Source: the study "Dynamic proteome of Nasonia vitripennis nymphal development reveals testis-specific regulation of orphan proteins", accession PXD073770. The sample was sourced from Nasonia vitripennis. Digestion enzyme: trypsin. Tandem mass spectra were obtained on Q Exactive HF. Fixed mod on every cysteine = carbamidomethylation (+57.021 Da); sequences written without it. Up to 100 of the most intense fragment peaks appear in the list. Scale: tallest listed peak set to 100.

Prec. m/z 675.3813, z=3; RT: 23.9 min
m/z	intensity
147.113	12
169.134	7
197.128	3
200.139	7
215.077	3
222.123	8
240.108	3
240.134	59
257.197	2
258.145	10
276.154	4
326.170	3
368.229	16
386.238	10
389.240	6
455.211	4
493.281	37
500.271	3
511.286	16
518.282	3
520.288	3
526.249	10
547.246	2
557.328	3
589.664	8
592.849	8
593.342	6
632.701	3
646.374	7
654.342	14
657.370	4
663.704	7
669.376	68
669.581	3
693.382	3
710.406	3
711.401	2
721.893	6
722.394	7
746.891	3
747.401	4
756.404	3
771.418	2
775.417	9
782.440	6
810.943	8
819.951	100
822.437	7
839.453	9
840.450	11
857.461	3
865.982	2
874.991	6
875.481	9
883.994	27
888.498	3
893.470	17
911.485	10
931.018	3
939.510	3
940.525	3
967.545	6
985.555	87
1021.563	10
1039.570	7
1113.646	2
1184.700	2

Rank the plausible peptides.
1) EKKPVEEAKPLEKELEK - 99%

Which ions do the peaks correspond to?
819.951 y14^2
985.555 y8
669.376 precursor-18^3
240.134 b2-18
493.281 y8^2
883.994 y15^2
893.470 b8-18
368.229 b3-18
511.286 b9-18^2
654.342 internal-PVEEAK
147.113 y1
840.450 b7
386.238 b3
1021.563 b9-18
526.249 internal-PVEEA
258.145 b2
911.485 b8
775.417 y6
875.481 y15-17^2
592.849 y10^2
589.664 y15^3
810.943 y14-18^2
169.134 internal-PV-28
646.374 y5
1039.570 b9
200.139 internal-AK
722.394 y12^2 13C
822.437 b7-18
721.893 y12^2
389.240 y3
874.991 b15^2
967.545 y8-18
657.370 y11^2
276.154 y2
455.211 internal-PVEE
939.510 b16^2
557.328 y9^2
500.271 y4-18
888.498 y7
520.288 b9^2
326.170 internal-PVE
710.406 internal-PLEKEL
518.282 y4
693.382 b6-18
197.128 internal-PV
865.982 b15-18^2
1113.646 y9
771.418 y13^2
1184.700 y10
257.197 internal-KK
711.401 b6